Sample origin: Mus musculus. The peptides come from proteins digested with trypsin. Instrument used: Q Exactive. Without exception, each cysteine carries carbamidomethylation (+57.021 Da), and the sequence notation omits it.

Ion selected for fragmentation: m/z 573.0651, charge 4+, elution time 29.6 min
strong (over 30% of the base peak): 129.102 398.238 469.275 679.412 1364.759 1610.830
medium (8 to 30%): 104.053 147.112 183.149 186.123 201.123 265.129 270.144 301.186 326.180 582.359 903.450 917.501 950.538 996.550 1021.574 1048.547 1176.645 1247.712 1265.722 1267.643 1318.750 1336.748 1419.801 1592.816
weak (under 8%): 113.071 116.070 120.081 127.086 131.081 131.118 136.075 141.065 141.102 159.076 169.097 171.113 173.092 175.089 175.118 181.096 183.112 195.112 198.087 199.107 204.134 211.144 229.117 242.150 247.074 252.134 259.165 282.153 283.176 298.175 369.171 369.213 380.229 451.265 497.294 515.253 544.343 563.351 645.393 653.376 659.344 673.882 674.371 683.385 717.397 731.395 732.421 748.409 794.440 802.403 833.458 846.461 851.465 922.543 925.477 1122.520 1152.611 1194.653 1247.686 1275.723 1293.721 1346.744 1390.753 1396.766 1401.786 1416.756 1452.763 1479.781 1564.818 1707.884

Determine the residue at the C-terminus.
K (lysine).

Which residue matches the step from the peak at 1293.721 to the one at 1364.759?
Between the peaks lies a gap of 71.038, matching alanine (A), for which the residue mass is 71.037.

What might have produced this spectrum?
GTGKPSRPSKPTVAMDPIAPPGK (confident, 99%)

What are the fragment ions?
immonium M 104.053
y1-18 129.102
a2 131.081
b2-18 141.065
internal-AP-28 141.102
y1 147.112
b2 159.076
internal-AP 169.097
internal-VA 171.113
internal-PT-18 181.096
internal-TV-18 183.112
internal-PI-28 183.149
y2-18 186.123
internal-PP 195.112
b3-18 198.087
internal-PT 199.107
internal-TV 201.123
y2 204.134
internal-PI 211.144
internal-MD 247.074
internal-PPG 252.134
y3-18 283.176
internal-PTV 298.175
y3 301.186
b4-18 326.180
internal-PTVA 369.213
y4-18 380.229
y4 398.238
y5 469.275
y6 582.359
internal-PSRPSK 653.376
b14-18^2+ 673.882
b14-17^2+ 674.371
y7 679.412
b15^2+ 748.409
y8 794.440
y9 925.477
b10 996.550
b12-18 1176.645
b12 1194.653
a13 1265.722
b13-18 1275.723
b13 1293.721
b14-18 1346.744
b14 1364.759
b16-18 1592.816
b16 1610.830
b17 1707.884

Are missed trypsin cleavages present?
None present.

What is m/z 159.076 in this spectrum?
What appears at m/z 159.076 is b2, namely the first 2 residues (GT), charge 1+.